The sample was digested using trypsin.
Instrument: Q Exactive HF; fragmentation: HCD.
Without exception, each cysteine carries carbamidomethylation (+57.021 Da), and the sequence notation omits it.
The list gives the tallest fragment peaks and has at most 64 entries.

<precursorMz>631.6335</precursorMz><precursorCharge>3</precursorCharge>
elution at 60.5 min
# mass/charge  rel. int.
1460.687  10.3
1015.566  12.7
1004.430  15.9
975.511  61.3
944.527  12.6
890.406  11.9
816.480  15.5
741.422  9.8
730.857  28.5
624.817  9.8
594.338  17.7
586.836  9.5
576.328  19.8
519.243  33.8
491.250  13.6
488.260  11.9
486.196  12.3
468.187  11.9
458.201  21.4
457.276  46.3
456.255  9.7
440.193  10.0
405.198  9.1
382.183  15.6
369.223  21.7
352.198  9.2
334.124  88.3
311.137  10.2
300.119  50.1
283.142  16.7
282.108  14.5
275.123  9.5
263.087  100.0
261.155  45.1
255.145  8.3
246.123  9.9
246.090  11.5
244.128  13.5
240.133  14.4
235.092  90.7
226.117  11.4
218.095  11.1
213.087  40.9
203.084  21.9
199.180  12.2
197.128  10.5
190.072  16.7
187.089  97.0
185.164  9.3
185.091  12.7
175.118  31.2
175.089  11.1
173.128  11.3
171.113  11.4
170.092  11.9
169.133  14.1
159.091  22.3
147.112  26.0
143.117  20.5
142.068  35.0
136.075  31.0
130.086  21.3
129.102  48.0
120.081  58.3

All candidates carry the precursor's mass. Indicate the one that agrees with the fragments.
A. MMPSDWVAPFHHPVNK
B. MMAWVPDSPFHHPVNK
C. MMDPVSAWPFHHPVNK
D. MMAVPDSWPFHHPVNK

MMAVPDSWPFHHPVNK, choice D.

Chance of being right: 0.99
Peak assignments: 147.112: y1 | 261.155: y2 | 457.276: y4 | 594.338: y5 | 975.511: y8 | 488.260: y8++ | 624.817: y10++ | 1460.687: y12 | 730.857: y12++ | 263.087: b2 | 334.124: b3 | 129.102: y1-H2O | 130.086: y1-NH3 | 244.128: y2-NH3 | 235.092: a2 | 143.117: internal-AV-CO | 169.133: internal-VP-CO | 171.113: internal-AV | 175.089: internal-MA-CO | 185.091: internal-PD-CO | 197.128: internal-VP | 203.084: internal-MA | 213.087: internal-PD | 275.123: internal-HH | 282.108: internal-PDS-H2O | 300.119: internal-PDS | 382.183: internal-PFH | 486.196: internal-PDSW | 519.243: internal-PFHH | 120.081: F immonium | 159.091: W immonium